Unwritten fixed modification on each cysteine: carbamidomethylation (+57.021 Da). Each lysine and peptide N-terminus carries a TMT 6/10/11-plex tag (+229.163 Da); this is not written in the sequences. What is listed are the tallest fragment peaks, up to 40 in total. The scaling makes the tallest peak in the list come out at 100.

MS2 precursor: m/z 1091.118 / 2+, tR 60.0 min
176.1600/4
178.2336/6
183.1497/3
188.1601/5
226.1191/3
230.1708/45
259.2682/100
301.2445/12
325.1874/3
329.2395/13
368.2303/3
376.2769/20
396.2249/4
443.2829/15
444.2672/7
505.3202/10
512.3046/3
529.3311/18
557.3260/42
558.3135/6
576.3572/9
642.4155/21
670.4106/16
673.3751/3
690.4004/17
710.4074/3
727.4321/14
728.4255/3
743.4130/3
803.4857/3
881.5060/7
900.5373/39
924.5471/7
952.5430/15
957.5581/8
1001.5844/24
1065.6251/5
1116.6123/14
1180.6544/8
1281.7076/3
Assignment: VNNIGPGAIN(deam)TPINAEK
Confidence: 99%
PTMs: deamidation on N10
Calculated monoisotopic mass: 2180.2207 Da
Cleavages seen: 15 of 16
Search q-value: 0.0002
Measured neutral mass: 2180.221 Da
Order not fixed by the main ion series: P6-G7
Annotated peaks:
226.1191	internal PGA
230.1708	intact tag
301.2445	a1
325.1874	internal PIN
329.2395	b1
376.2769	y1
396.2249	internal PINA
443.2829	b2
505.3202	y2
529.3311	a3
557.3260	b3
576.3572	y3
642.4155	a4
670.4106	b4
673.3751	y4-NH3
690.4004	y4
710.4074	b5-NH3
727.4321	b5
803.4857	y5
881.5060	b7
900.5373	y6
924.5471	a8
952.5430	b8
1001.5844	y7
1065.6251	b9
1116.6123	y8
1180.6544	b10
1281.7076	b11

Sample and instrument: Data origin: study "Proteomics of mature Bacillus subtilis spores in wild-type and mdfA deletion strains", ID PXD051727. The sample material stems from Bacillus subtilis PY79. Sample conditions: strain: PY79; material: mature spores; extract: high pH reversed-phase peptide fraction; fraction: 4. Digestion of the proteins employed trypsin. Note that the instrument was Orbitrap Fusion.